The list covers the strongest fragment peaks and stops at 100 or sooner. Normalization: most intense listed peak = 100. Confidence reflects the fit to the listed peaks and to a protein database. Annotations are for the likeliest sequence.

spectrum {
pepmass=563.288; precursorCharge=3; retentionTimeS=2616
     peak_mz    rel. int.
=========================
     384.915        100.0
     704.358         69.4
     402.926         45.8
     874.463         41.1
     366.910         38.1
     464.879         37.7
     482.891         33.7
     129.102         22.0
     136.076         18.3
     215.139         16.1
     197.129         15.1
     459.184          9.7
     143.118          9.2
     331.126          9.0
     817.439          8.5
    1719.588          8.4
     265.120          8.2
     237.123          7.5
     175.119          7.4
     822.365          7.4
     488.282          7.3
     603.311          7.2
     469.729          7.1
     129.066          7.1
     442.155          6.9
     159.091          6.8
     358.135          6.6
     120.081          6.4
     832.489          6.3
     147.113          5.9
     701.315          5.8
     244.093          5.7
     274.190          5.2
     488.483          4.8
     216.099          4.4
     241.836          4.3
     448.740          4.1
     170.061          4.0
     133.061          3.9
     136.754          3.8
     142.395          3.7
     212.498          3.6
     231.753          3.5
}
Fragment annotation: y1 147.113; y4 488.282; y5 603.311; y6 704.358; y7 817.439; y8 874.463; b6 701.315; y1-H2O 129.102; a2 215.139; internal TND 331.126; internal NDQ 358.135; internal TNDQ 459.184
Leading candidate: EITNDQLGITDNQVK
Chance of being right: 99%
Modifications: none
Elemental formula: C70H118N20O28
Calculated monoisotopic mass: 1686.8424 Da
Explained intensity: 33%
Bonds covered: 7 of 14
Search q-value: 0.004

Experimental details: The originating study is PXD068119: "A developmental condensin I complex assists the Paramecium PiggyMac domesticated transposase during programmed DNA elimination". The sample was sourced from Paramecium tetraurelia. Digestion: trypsin. Analysis was carried out on timsTOF Pro 2.